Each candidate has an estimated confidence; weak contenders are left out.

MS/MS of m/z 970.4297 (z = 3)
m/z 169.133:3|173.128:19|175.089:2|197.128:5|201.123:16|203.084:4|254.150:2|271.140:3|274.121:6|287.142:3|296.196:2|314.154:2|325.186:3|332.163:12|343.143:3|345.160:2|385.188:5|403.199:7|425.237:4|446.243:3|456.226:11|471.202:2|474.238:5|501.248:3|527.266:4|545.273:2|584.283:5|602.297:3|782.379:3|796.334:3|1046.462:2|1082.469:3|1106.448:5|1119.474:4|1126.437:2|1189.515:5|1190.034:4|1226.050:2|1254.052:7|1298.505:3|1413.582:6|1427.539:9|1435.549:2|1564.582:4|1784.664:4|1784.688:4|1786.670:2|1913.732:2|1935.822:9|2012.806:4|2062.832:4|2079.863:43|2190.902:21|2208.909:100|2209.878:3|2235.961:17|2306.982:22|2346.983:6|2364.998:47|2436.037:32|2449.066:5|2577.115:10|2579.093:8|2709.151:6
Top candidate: SIMAAAGVPVVEGYHGEDQSDQC(+305.07)LK (highly likely)
Modified residues: glutathionylation on C23 | Organism: Homo sapiens | Neutral mass: 2908.267 Da | Order taken from the database: S1-I2, P9-V10, G13-Y14, G16-D18, Q19-D21, Q22-K25
Annotation:
ion	m/z
y4+	796.33
y7+	1126.44
y10+	1427.54
y11+	1564.58
y13+	1784.69
y14+	1913.73
y15+	2012.81
y17+	2208.91
y19+	2365.00
y20+	2436.04
y21++	1254.05
y23+	2709.15
b2+	201.12
b3+	332.16
b4+	403.20
b5+	474.24
b6+	545.27
b7+	602.30
y17-H2O+	2190.90
y19-H2O+	2346.98
b3-H2O+	314.15
b4-H2O+	385.19
b5-H2O+	456.23
b6-H2O+	527.27
b7-H2O+	584.28
a2+	173.13
a5+	446.24
internal VP-CO	169.13
internal MA-CO	175.09
internal VP	197.13
internal MA	203.08
internal GVP	254.15
internal AAAG	271.14
internal MAA	274.12
internal VPV	296.20
internal AGVP	325.19
internal MAAA	345.16
internal PVVE	425.24

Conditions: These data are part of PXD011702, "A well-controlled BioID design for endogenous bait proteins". Species sampled: Homo sapiens. Peptides were generated by digestion with trypsin. Mass spectrometer used: Q Exactive. Multiply charged fragments may be listed at their singly charged m/z, since the data were charge-deconvoluted.